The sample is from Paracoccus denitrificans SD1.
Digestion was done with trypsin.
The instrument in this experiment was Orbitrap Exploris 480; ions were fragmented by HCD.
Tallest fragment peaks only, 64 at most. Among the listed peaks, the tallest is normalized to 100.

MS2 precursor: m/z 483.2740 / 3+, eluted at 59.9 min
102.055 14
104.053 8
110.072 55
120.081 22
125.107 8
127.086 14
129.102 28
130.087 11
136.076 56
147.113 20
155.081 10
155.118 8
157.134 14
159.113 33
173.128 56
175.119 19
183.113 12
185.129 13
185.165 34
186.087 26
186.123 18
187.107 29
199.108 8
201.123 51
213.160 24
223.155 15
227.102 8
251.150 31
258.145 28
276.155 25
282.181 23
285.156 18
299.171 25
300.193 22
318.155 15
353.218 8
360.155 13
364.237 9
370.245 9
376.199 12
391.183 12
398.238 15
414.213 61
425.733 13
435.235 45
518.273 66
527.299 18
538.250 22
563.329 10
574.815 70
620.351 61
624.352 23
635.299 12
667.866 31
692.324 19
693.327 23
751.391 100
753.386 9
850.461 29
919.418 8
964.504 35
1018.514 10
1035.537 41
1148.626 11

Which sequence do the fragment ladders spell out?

With a charge of 3+, the precursor at m/z 483.2740 amounts to 1446.800 Da as a neutral molecule.

y ladder as read from the C-terminus, with water plus a proton (19.018) as the base:
y1 175.119: +156.101 = R
y3 435.235: +260.116 = possibly L/I + M(+15.99), or P + Y
y4 563.329: +128.094 = K
y5 620.351: +57.022 = G
y6 751.391: +131.040 = M
y7 850.461: +99.070 = V
y8 964.504: +114.043 = N
y9 1035.537: +71.033 = A
y10 1148.626: +113.089 = L/I
Last y -> MH+ (whole peptide): 299.18 = possibly L/I + W

Start at 1.007 (a proton) and follow the b series from the N-terminus:
b2 201.123: +200.116 = possibly L/I + S, or T + V
b3 300.193: +99.070 = V

Reading, N- to C-terminus: [gap 200.116]VLANVMGK[gap 260.116]R (unresolved stretches are given as masses). Mass does not tell L from I, so L stands for either.

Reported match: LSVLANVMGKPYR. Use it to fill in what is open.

- LS: calculated 200.116, observed 200.116
- PY: calculated 260.116, observed 260.116
Whole peptide: calculated 1446.802 Da, measured 1446.800.

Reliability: 99%
Fragment assignments:
175.119 → y(1) +R
435.235 → y(3) +PY
563.329 → y(4) +K
620.351 → y(5) +G
751.391 → y(6) +M
376.199 → y(6)++
850.461 → y(7) +V
425.733 → y(7)++
964.504 → y(8) +N
1035.537 → y(9) +A
518.273 → y(9)++
1148.626 → y(10) +L
574.815 → y(10)++
624.352 → y(11)++ +V
667.866 → y(12)++ +S
201.123 → b(2) +LS
300.193 → b(3) +V
1018.514 → y(9)-NH3
183.113 → b(2)-H2O
282.181 → b(3)-H2O
173.128 → a(2)
157.134 → internal LA-CO
159.113 → internal SV-CO
185.129 → internal LA
185.165 → internal VL-CO
186.087 → internal AN
186.123 → internal GK
187.107 → internal SV
213.160 → internal VL
285.156 → internal ANV
299.171 → internal LAN
398.238 → internal VLAN
104.053 → imm(M)
136.076 → imm(Y)
Probable second peptide in the scan: YLHIPEGPFDEK/3 at m/z 482.24, with y(1) 147.113, y(2) 276.155, y(3) 391.183, b(3) 414.213, b(4) 527.299, y(4) 538.250, y(5) 635.299, y(6) 692.324